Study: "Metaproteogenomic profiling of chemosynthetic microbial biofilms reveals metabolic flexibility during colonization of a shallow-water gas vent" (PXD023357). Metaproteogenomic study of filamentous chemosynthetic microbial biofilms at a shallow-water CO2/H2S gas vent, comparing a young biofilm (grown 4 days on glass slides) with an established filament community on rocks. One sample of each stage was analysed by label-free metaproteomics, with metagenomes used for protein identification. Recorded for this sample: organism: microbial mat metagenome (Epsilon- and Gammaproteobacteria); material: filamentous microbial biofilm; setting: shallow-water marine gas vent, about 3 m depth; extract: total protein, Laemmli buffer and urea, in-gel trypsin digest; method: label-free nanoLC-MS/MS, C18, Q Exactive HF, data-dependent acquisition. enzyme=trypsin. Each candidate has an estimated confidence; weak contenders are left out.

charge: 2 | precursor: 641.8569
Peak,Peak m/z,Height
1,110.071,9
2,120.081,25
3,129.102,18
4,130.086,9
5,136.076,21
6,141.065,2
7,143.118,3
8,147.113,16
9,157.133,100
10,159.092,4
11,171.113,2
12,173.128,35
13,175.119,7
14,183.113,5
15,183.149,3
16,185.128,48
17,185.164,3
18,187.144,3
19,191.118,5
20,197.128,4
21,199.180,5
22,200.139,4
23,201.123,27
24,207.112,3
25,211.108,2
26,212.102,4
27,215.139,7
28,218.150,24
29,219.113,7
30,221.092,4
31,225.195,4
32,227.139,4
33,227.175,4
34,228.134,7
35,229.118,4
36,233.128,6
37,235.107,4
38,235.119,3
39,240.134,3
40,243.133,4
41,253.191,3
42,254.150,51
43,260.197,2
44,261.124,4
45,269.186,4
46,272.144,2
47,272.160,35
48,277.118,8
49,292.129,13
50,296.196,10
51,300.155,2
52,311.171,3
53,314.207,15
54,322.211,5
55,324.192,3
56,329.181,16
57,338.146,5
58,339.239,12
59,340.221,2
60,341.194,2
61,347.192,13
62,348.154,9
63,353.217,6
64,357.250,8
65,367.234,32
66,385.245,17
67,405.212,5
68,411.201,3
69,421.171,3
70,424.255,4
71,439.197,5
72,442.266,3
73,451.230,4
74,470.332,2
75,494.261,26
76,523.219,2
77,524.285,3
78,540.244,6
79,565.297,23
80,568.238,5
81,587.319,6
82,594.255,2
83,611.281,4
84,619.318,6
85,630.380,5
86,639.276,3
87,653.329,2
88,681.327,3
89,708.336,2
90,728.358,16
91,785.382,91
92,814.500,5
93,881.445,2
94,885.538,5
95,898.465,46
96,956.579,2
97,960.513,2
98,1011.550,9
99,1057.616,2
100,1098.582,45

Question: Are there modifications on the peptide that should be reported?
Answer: None to report.

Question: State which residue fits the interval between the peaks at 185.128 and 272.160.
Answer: A residue mass of 87.032, that of serine (S), matches the observed gap of 87.032.

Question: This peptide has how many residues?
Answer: 12 residues in total.

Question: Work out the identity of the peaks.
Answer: 120.081 -> immonium F, 129.102 -> y(1)-H2O, 130.086 -> y(1)-NH3, 136.076 -> immonium Y, 143.118 -> int(LG-CO), 147.113 -> y(1), 157.133 -> a(2), 171.113 -> int(LG), 185.128 -> b(2), 191.118 -> int(AF-CO), 199.180 -> int(LL-CO), 200.139 -> y(2)-H2O, 201.123 -> y(2)-NH3, 207.112 -> int(YA-CO), 218.150 -> y(2), 219.113 -> int(AF), 221.092 -> int(GY), 227.175 -> int(LL), 235.107 -> int(YA), 254.150 -> b(3)-H2O, 272.160 -> b(3), 277.118 -> int(FE), 292.129 -> int(GYA), 296.196 -> int(ISL-H2O), 314.207 -> int(ISL), 329.181 -> y(3)-H2O, 347.192 -> y(3), 348.154 -> int(AFE), 357.250 -> a(4), 367.234 -> b(4)-H2O, 385.245 -> b(4), 405.212 -> int(LGYA), 439.197 -> int(GYAF), 494.261 -> y(4), 565.297 -> y(5), 728.358 -> y(6), 785.382 -> y(7), 881.445 -> y(8)-NH3, 898.465 -> y(8), 1011.550 -> y(9), 1098.582 -> y(10)

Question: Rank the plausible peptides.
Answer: AISLLGYAFEAK 0.99

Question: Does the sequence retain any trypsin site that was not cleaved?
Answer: No missed sites.